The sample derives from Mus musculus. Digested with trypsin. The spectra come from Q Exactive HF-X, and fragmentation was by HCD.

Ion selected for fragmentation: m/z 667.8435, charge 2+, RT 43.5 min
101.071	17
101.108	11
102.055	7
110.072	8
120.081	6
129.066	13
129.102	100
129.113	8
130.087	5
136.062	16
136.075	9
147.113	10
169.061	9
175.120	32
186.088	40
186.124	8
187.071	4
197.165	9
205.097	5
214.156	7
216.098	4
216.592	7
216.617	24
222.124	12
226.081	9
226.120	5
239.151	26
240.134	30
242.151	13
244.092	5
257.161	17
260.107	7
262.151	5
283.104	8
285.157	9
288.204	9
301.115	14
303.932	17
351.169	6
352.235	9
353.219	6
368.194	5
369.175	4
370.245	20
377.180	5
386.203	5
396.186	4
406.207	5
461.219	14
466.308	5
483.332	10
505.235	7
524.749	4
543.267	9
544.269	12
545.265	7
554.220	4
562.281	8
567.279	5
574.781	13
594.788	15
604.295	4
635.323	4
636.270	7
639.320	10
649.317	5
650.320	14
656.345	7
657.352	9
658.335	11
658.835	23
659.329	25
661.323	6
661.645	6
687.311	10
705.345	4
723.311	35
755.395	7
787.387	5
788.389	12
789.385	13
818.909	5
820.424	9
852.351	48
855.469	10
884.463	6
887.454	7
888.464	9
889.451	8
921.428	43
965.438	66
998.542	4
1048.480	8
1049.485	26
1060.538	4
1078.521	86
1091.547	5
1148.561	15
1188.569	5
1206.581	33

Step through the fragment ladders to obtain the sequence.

Precursor m/z 667.8435, charge 2+, neutral mass 1333.672 Da.

y ions in order from the C-terminus, measured from water plus a proton (19.018):
y1 175.120: +156.102 = R
y3 377.180: +202.060 = a gap that could be A + M, or D + S
y4 505.235: +128.055 = Q
y5 636.270: +131.035 = M
y6 723.311: +87.041 = S
y7 852.351: +129.040 = E
y8 965.438: +113.087 = L/I
y9 1078.521: +113.083 = L/I
y10 1206.581: +128.060 = Q
How far from the last y ion to MH+? 128.10 = K

b-ion series, N-terminus onward, starting at 1.007 (a proton):
b2 257.161: +256.154 = a gap that could be K + Q
b3 370.245: +113.084 = L/I
b4 483.332: +113.087 = L/I

From these steps alone: KQLLESMQ[202.060]R. Each L may be isoleucine.

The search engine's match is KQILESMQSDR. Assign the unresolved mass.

202.060 Da is SD, whose residues add up to 202.059.
Calculated mass 1333.666 Da; observed 1333.672 Da.

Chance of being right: 0.99
Fragment ions:
  175.120 y(1)
  377.180 y(3)
  505.235 y(4)
  636.270 y(5)
  723.311 y(6)
  852.351 y(7)
  965.438 y(8)
  1078.521 y(9)
  1206.581 y(10)
  257.161 b(2)
  370.245 b(3)
  483.332 b(4)
  1188.569 y(10)-18
  594.788 y(10)-18^2
  239.151 b(2)-18
  240.134 b(2)-17
  352.235 b(3)-18
  353.219 b(3)-17
  466.308 b(4)-17
  101.108 a(1)
  658.835 p-18^2
  659.329 p-17^2
  101.071 immonium Q
  102.055 immonium E
  129.113 immonium R